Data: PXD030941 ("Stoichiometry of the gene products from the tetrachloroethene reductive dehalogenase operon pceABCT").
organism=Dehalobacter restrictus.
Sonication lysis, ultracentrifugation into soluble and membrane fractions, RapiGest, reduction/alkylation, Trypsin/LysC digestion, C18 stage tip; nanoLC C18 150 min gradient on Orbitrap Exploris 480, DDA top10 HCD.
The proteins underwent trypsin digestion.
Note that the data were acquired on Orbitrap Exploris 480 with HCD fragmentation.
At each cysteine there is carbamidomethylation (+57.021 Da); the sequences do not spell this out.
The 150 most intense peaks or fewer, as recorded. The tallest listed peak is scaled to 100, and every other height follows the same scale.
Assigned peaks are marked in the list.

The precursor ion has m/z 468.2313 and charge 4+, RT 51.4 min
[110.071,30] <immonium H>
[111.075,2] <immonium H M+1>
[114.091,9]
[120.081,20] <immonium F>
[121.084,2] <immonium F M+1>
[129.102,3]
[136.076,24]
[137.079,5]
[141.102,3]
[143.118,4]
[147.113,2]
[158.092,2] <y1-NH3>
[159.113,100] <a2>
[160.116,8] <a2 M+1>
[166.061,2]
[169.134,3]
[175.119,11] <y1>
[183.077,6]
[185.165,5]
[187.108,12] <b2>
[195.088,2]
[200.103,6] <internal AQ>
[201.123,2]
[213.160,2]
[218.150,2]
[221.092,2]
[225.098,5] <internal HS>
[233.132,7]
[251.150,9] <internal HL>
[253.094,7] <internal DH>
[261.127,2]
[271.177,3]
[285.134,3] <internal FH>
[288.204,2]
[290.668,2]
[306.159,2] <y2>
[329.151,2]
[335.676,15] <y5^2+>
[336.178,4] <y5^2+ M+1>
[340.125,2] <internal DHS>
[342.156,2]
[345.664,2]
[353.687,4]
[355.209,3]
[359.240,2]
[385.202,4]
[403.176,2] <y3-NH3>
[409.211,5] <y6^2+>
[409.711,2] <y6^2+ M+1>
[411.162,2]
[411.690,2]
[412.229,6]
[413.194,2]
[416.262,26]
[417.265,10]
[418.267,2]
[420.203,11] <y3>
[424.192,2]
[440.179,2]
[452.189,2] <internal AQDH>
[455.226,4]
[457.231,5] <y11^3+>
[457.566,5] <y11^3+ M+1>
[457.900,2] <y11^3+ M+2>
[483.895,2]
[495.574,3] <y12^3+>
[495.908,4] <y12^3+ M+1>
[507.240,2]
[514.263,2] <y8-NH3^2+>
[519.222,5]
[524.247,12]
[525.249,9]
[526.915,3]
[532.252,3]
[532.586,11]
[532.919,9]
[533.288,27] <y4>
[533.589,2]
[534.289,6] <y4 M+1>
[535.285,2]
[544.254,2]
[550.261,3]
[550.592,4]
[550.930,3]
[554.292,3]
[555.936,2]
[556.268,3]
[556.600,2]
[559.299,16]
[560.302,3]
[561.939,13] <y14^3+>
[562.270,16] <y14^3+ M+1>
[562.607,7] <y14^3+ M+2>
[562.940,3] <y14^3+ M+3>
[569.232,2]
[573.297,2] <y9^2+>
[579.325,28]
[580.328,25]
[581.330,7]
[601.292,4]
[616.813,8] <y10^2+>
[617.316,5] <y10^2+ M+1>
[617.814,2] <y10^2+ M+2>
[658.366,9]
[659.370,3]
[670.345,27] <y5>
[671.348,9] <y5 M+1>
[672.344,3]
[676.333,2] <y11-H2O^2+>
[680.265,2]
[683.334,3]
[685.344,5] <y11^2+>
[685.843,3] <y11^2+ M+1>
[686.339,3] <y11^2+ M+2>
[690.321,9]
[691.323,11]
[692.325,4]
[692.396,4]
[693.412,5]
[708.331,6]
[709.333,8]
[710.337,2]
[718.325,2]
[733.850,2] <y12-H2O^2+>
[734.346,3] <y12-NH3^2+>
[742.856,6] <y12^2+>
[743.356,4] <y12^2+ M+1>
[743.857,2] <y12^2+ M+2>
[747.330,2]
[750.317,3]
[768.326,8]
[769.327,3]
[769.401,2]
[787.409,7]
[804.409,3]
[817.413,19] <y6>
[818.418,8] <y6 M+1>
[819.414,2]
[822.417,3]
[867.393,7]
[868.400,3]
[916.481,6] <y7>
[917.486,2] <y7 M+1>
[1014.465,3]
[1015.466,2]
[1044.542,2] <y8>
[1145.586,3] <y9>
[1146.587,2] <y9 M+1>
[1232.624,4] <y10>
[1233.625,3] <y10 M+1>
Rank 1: SVAQDHSTQVFHLNMR 99%
Modified residues: none
Molecular formula: C79H124N26O25S
Matched intensity: 52%
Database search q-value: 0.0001
Protein match: ABC transporter permease (GQ588_05130, A0A857DHV1)
Residues: 217-232
Probable second peptide in the scan: M[Oxidation]LSGGGVEVFGHAK [z=3] - y1 147.113, y2 218.150, b2 261.127, y3 355.209, y4 412.229, b6 519.222, y5 559.299, y6 658.366, b8 747.330, y7 787.409